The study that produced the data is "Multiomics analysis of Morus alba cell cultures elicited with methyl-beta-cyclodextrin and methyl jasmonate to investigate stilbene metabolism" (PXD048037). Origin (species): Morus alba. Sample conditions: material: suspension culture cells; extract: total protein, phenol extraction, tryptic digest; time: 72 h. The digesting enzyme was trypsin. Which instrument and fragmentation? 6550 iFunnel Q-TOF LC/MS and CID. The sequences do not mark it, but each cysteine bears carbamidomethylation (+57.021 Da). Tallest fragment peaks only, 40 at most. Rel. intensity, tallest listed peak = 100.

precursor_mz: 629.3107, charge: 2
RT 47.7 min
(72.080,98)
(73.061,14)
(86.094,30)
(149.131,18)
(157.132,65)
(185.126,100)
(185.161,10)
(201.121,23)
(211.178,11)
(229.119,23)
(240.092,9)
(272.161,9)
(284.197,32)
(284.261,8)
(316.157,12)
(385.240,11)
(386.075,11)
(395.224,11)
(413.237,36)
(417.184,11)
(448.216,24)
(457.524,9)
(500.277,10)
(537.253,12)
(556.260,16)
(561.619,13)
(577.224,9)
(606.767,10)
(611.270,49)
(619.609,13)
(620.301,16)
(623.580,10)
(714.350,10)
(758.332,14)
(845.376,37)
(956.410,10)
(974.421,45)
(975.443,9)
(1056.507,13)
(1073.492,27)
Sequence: ALVESFYGTDR - confident
PTMs: none
Molecular formula: C56H84N14O19
Error: +2.5 ppm
Explained intensity: 71%
Backbone bonds with an ion: 6 of 10
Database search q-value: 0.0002
Residues the ladder does not order: A1-L2, G8-R11
Ion assignments: 72.08 is imm V | 86.09 is imm L/I | 157.13 is a2 | 185.13 is b2 | 229.12 is internal-VE | 284.20 is b3 | 395.22 is b4-H2O | 413.24 is b4 | 448.22 is y4 | 500.28 is b5 | 537.25 is y9^2 | 611.27 is y5 | 620.30 is precursor-H2O^2 | 758.33 is y6 | 845.38 is y7 | 956.41 is y8-H2O | 974.42 is y8 | 1073.49 is y9